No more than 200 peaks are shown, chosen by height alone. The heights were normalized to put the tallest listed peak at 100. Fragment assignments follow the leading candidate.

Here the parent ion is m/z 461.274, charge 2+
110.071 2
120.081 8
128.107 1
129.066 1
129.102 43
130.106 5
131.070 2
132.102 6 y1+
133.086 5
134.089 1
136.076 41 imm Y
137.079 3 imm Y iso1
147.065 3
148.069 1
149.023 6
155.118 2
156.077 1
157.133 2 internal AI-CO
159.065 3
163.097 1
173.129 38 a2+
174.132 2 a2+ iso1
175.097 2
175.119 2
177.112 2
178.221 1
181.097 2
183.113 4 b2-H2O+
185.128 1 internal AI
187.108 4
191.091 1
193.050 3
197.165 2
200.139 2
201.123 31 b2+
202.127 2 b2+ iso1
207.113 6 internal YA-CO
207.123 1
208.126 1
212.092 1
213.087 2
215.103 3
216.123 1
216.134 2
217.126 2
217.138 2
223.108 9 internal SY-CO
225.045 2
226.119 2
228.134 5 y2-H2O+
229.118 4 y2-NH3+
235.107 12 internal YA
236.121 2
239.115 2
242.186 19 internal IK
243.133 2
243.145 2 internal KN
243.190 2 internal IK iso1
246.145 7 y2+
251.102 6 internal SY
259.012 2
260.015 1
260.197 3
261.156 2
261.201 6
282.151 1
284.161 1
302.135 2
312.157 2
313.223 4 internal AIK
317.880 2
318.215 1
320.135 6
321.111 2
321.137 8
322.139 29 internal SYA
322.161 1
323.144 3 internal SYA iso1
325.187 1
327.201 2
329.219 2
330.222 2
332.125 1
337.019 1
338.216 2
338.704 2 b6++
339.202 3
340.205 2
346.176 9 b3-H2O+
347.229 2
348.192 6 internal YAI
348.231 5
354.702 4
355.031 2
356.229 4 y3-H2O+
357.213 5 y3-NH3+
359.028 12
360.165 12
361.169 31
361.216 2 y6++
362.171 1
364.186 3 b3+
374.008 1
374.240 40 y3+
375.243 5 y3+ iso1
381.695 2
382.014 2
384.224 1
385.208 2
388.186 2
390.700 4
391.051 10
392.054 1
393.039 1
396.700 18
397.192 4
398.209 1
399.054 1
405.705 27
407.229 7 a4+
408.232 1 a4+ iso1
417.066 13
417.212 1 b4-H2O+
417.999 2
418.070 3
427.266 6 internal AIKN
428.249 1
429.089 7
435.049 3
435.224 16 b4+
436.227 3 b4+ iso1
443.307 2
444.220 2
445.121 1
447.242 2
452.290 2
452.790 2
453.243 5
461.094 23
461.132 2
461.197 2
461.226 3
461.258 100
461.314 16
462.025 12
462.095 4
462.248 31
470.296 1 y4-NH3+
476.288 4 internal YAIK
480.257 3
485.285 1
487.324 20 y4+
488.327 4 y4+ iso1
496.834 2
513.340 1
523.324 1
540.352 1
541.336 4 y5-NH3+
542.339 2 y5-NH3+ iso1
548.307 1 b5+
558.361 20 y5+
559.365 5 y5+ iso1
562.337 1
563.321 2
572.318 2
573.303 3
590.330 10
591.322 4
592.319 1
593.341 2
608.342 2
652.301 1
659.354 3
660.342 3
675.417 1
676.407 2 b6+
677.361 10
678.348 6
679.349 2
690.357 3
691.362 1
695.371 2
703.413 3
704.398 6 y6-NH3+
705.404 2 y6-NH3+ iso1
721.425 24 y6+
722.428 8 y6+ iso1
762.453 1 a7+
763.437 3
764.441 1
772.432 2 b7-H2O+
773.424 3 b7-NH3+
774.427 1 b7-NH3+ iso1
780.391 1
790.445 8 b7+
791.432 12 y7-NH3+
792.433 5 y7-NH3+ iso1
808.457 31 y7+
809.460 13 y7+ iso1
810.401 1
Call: ISYAIKNI (confidence 99%)
Formula: C43H72N10O12; Monoisotopic mass: 920.5331 Da; Stretches of unproven order: none

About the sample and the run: The sample was obtained from Homo sapiens. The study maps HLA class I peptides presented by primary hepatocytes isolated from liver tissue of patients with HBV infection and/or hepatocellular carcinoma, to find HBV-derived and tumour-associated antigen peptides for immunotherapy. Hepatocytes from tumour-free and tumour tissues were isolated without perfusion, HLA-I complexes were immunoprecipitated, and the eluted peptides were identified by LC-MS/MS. Recorded for this sample: extract: HLA-I bound peptides (immunoprecipitation). The analysis was done without digesting the sample with a protease. Mass spectrometer Orbitrap Fusion Lumos, fragmentation HCD.